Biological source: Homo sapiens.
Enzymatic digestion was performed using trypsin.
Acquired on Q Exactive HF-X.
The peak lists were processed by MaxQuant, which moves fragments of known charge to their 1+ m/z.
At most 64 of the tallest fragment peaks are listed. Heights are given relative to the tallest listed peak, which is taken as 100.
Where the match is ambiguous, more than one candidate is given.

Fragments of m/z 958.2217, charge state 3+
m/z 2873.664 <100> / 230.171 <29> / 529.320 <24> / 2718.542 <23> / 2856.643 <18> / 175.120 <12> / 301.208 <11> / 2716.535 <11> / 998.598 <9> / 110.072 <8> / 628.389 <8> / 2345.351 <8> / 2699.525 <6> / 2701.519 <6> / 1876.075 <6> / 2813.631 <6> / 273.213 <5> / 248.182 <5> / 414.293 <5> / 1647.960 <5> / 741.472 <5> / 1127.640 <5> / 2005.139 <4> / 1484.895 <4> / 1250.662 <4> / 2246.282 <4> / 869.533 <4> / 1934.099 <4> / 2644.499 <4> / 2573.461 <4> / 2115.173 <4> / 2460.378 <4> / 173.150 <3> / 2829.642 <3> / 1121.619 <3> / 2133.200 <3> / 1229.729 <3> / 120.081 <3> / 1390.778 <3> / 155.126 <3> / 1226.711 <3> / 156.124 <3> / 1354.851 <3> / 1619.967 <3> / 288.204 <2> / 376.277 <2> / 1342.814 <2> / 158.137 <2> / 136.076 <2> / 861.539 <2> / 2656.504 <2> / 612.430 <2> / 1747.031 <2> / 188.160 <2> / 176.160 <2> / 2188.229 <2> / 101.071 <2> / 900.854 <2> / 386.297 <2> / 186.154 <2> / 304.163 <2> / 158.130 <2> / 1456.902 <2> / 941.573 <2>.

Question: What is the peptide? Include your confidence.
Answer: (tmt)-ALDVIQAGK(tmt)EYVEHTVK(tmt)ER [near certain, 99%]

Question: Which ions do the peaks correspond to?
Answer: 230.17: intact tag, 529.32: b3, 175.12: y1, 301.21: b1, 998.60: y6, 110.07: Imm-H, 628.39: b4, 1876.08: y11, 273.21: a1, 414.29: b2, 741.47: b5, 1127.64: y7, 869.53: b6, 2115.17: y14-NH3, 1226.71: y8, 1354.85: b9, 136.08: Imm-Y, 861.54: y5, 101.07: Imm-Q, 386.30: a2, 304.16: y2

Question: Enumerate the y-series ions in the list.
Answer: y1, y2, y5, y6, y7, y8 and y11.